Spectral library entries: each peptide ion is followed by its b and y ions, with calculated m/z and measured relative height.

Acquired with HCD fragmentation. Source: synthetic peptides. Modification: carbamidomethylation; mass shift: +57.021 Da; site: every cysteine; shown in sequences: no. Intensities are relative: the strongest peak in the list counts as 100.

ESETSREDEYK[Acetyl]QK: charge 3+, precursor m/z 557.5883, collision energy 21
147.113; 4 = y1 / 217.082; 5 = b2 / 275.171; 7 = y2 / 304.674; 10 = y4^2+ /
369.195; 2 = y5^2+ / 426.709; 3 = y6^2+ / 445.277; 21 = y3 / 569.280; 27 = y8^2+ /
608.340; 31 = y4 / 612.796; 100 = y9^2+ / 663.320; 98 = y10^2+ / 690.305; 2 = b6 /
727.842; 38 = y11^2+ / 737.383; 12 = y5 / 771.358; 10 = y12^2+ / 852.410; 7 = y6 /
981.452; 3 = y7 / 1226.481; 2 = b10

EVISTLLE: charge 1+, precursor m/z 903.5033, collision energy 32
148.060; 6 = y1 / 229.118; 87 = b2 / 261.145; 40 = y2 / 342.202; 100 = b3 /
374.229; 5 = y3 / 429.234; 13 = b4 / 475.276; 5 = y4 / 530.282; 34 = b5 /
562.308; 11 = y5 / 643.366; 22 = b6

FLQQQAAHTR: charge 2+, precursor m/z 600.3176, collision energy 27
175.119; 11 = y1 / 261.160; 33 = b2 / 276.167; 33 = y2 / 389.218; 33 = b3 /
413.226; 33 = y3 / 470.241; 100 = y8^2+ / 484.263; 44 = y4 / 526.783; 44 = y9^2+ /
555.300; 56 = y5 / 683.358; 56 = y6 / 811.417; 100 = y7 / 924.469; 22 = b8 /
939.476; 78 = y8

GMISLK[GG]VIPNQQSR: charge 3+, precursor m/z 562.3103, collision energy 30
175.119; 1 = y1 / 189.069; 7 = b2 / 262.151; 2 = y2 / 302.153; 3 = b3 /
365.186; 32 = y6^2+ / 389.185; 3 = b4 / 390.210; 3 = y3 / 421.728; 2 = y7^2+ /
502.269; 2 = b5 / 518.268; 5 = y4 / 592.331; 4 = y9^2+ / 632.311; 10 = y5 /
648.873; 2 = y10^2+ / 692.389; 2 = y11^2+ / 729.364; 100 = y6 / 744.407; 4 = b6 /
748.931; 2 = y12^2+ / 842.448; 12 = y7 / 843.476; 20 = b7 / 941.516; 9 = y8 /
956.560; 4 = b8

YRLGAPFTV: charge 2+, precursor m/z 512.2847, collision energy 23
118.086; 17 = y1 / 219.134; 58 = y2 / 320.172; 4 = b2 / 329.687; 18 = b6^2+ /
366.202; 1 = y3 / 403.221; 8 = b7^2+ / 453.745; 72 = b8^2+ / 463.255; 20 = y4 /
490.277; 2 = b4 / 534.292; 1 = y5 / 561.314; 49 = b5 / 658.367; 2 = b6 /
704.398; 3 = y7 / 805.436; 100 = b7 / 906.483; 36 = b8

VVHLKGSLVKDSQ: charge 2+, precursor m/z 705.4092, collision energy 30
147.076; 20 = y1 / 199.144; 4 = b2 / 234.108; 14 = y2 / 336.203; 100 = b3 /
349.135; 5 = y3 / 449.287; 41 = b4 / 467.298; 3 = b9^2+ / 477.230; 42 = y4 /
481.269; 2 = y9^2+ / 531.345; 9 = b10^2+ / 537.811; 3 = y10^2+ / 576.299; 13 = y5 /
577.382; 14 = b5 / 588.859; 30 = b11^2+ / 606.341; 87 = y11^2+ / 632.375; 32 = b12^2+ /
634.404; 6 = b6 / 655.875; 11 = y12^2+ / 689.383; 3 = y6 / 721.436; 4 = b7 /
776.415; 6 = y7 / 833.436; 38 = y8 / 933.588; 28 = b9 / 961.531; 46 = y9 /
1061.683; 5 = b10 / 1074.615; 23 = y10 / 1176.710; 5 = b11 / 1211.674; 7 = y11 /
1263.742; 3 = b12

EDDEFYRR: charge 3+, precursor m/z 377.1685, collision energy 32
166.114; 11 = y2^2+ / 175.119; 99 = y1 / 245.077; 20 = b2 / 247.645; 53 = y3^2+ /
321.180; 99 = y4^2+ / 331.220; 6 = y2 / 360.104; 6 = b3 / 385.701; 100 = y5^2+ /
443.214; 86 = y6^2+ / 494.283; 9 = y3 / 500.728; 44 = y7^2+

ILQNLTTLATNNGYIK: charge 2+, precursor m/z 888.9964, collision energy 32
147.113; 8 = y1 / 227.175; 21 = b2 / 260.197; 11 = y2 / 355.234; 22 = b3 /
423.260; 4 = y3 / 469.277; 34 = b4 / 480.282; 16 = y4 / 582.361; 19 = b5 /
594.325; 16 = y5 / 683.409; 3 = b6 / 708.367; 22 = y6 / 784.456; 2 = b7 /
809.415; 50 = y7 / 880.452; 84 = y8 / 993.536; 43 = y9 / 1094.584; 66 = y10 /
1195.632; 100 = y11 / 1308.716; 22 = y12 / 1422.759; 30 = y13 / 1550.817; 5 = y14

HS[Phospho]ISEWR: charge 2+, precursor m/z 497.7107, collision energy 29
175.119; 26 = y1 / 305.065; 34 = b2 / 361.198; 100 = y2 / 418.149; 5 = b3 /
490.241; 9 = y3 / 577.273; 51 = y4 / 634.223; 18 = b5 / 690.357; 67 = y5 /
857.355; 35 = y6